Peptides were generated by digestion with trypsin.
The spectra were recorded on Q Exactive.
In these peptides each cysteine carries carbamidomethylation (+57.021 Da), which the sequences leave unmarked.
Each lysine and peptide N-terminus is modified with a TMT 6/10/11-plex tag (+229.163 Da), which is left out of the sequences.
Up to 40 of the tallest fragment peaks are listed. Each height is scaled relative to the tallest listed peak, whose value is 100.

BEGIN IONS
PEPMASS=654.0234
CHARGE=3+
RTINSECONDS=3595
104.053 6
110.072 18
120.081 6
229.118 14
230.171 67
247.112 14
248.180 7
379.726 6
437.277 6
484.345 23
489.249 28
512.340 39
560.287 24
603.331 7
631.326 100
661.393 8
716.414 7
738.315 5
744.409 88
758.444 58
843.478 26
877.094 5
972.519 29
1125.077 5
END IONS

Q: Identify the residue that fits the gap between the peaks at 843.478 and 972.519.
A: Observed 129.041, residue mass 129.043, matched to glutamate (E).

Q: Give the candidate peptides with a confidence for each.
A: SGDAAIVEMVPGKPM - firm

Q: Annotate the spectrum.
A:
m/z 104.053: Imm-M
m/z 229.118: internal-VE
m/z 230.171: cleaved tag
m/z 247.112: y2
m/z 379.726: y5(2+)
m/z 489.249: b3
m/z 512.340: internal-PGK
m/z 560.287: b4
m/z 603.331: a5
m/z 631.326: b5
m/z 661.393: y4
m/z 716.414: a6
m/z 744.409: b6
m/z 758.444: y5
m/z 843.478: b7
m/z 972.519: b8

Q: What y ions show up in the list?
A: y2, y4 and y5.